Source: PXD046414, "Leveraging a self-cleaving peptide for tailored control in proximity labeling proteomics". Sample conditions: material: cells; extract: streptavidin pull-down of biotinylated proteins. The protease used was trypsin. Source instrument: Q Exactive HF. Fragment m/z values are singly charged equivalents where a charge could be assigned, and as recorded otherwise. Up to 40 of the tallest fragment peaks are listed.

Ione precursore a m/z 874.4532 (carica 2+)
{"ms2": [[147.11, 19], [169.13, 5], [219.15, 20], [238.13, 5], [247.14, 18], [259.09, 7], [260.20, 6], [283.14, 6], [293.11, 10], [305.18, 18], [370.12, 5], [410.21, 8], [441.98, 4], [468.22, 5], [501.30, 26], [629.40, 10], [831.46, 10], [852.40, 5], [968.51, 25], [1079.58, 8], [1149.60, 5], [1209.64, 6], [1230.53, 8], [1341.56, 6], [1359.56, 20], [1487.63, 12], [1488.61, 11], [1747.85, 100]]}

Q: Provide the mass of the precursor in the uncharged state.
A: Evaluating 2 × (m/z − 1.00728) gives 1746.892 Da.

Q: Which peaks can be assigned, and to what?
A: y1 147.11, a2 219.15, b2 247.14, int. YE 293.11, y3 305.18, b3 410.21, int. HSDK 468.22, y5 501.30, y6 629.40, y8 831.46, y9 968.51, y11 1209.64

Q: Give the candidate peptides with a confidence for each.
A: VFYELQHSDKPVGTK (confident)

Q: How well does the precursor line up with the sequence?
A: The error is -1.3 ppm relative to the theoretical m/z of 874.4543.

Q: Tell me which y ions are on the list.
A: y1, y3, y5, y6, y8, y9 and y11.